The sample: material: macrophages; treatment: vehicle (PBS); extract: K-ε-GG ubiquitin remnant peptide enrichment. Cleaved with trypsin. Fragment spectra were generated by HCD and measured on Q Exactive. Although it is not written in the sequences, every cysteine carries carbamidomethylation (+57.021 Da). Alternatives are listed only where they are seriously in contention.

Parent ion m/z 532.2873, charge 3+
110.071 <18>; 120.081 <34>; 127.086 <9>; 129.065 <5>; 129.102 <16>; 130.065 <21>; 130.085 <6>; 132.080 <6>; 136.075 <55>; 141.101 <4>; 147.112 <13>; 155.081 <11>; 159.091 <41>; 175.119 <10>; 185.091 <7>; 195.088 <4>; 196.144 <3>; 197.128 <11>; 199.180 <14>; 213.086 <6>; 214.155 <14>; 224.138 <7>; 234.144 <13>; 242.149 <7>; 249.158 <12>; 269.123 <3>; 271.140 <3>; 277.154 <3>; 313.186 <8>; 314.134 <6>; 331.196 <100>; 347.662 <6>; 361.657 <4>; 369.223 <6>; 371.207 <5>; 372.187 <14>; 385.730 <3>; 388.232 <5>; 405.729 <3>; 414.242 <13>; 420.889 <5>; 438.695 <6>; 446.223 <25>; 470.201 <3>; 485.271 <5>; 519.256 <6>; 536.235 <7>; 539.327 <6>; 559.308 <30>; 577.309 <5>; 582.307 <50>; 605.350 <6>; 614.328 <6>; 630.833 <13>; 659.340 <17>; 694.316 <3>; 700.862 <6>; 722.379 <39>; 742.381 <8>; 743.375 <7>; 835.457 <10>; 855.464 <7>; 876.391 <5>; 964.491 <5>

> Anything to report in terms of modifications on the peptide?
Yes (a diglycine remnant of ubiquitin on K4).

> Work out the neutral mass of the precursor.
Mass (neutral) 1593.840 Da, computed as (m/z − 1.00728) × 3.

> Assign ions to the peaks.
120.081 immonium F, 129.102 y1-H2O, 130.085 y1-NH3, 136.075 immonium Y, 147.112 y1, 185.091 internal PS, 213.086 internal DP, 214.155 a2, 224.138 b2-H2O, 234.144 y2, 242.149 b2, 249.158 internal LY-CO, 277.154 internal LY, 313.186 y3-H2O, 331.196 y3, 371.207 b3-H2O, 372.187 b3-NH3, 446.223 y4, 485.271 internal K(gg)EL, 519.256 internal FK(gg)E, 559.308 y5, 614.328 b4-NH3, 742.381 b5-H2O, 743.375 b5-NH3, 835.457 y7, 855.464 b6-H2O, 964.491 y8

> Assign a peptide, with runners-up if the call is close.
  QLFK(gg)ELYIDPSK (0.99)

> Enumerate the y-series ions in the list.
y1, y2, y3, y4, y5, y7 and y8.

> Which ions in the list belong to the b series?
b2.